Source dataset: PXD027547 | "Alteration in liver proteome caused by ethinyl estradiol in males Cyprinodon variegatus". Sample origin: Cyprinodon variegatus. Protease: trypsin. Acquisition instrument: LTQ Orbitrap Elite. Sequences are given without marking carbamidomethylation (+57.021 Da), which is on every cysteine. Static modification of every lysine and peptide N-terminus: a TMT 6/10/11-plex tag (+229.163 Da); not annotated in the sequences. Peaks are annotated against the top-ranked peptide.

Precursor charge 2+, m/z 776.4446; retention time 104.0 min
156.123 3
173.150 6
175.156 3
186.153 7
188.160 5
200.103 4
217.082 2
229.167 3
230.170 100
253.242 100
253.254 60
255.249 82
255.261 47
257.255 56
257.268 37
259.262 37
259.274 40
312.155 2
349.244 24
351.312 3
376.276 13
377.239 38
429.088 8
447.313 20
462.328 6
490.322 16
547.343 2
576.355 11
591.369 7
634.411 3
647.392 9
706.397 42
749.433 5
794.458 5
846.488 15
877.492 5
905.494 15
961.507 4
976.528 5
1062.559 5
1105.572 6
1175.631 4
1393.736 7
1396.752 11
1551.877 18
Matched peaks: 376.276 (y1 +K); 447.313 (y2 +A); 576.355 (y3 +E); 647.392 (y4 +A); 846.488 (y6 +AQ); 961.507 (y7 +D); 1062.559 (y8 +T); 377.239 (b1 +F); 490.322 (b2 +L); 591.369 (b3 +T); 706.397 (b4 +D); 905.494 (b6 +AQ); 976.528 (b7 +A); 1105.572 (b8 +E); 349.244 (a1); 462.328 (a2); 877.492 (a6); 1551.877 (precursor); 230.170 (tag ion)
Ranking:
1. FLTDAQAEAK	high, 99%
Molecular formula: C64[13C]8H116N14[15N]2O21
Monoisotopic mass: 1550.8710 Da
Share of listed intensity explained: 40%
Bond coverage: 8 of 9
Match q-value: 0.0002
Protein: Prosaposin (A0A3Q2CDA2)
Position in protein: 207-216
Taxon: Cyprinodon variegatus
Observed mass: 1550.875 Da